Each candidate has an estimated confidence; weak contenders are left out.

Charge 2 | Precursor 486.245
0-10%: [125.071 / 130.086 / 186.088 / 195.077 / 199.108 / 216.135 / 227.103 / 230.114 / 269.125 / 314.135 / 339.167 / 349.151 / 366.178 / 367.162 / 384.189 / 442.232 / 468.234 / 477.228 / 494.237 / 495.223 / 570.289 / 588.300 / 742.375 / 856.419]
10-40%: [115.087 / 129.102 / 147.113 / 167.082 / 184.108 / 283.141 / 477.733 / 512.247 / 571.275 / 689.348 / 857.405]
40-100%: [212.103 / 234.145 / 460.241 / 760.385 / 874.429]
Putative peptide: PNATQPESK
Match probability: 0.99
Modifications: none; Monoisotopic mass: 970.4720 Da; Bonds covered: 7 of 8; Source protein: 14-3-3 protein beta/alpha (YWHAB, P31946); Location: 109-117
Fragment ions: y1-H2O = 129.102; y1-NH3 = 130.086; y1 = 147.113; a2 = 184.108; int NA = 186.088; b2-NH3 = 195.077; int PE-CO = 199.108; b2 = 212.103; y2-H2O = 216.135; int PE = 227.103; int TQ = 230.114; y2 = 234.145; b3 = 283.141; int PES = 314.135; b4-H2O = 366.178; b4-NH3 = 367.162; b4 = 384.189; y4-H2O = 442.232; y4 = 460.241; precursor-NH3++ = 477.733; b5-H2O = 494.237; b5-NH3 = 495.223; b5 = 512.247; y5-H2O = 570.289; y5-NH3 = 571.275; y5 = 588.300; y6 = 689.348; y7-H2O = 742.375; y7 = 760.385; y8-H2O = 856.419; y8-NH3 = 857.405; y8 = 874.429

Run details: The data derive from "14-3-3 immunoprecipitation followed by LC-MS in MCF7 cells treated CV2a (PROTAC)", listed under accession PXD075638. Source species: Homo sapiens. Recorded for this sample: strain: MCF7; material: cells; extract: pan-14-3-3 immunoprecipitation. For digestion, trypsin was used. For these measurements the instrument was Orbitrap Exploris 480 and fragmentation was done by HCD.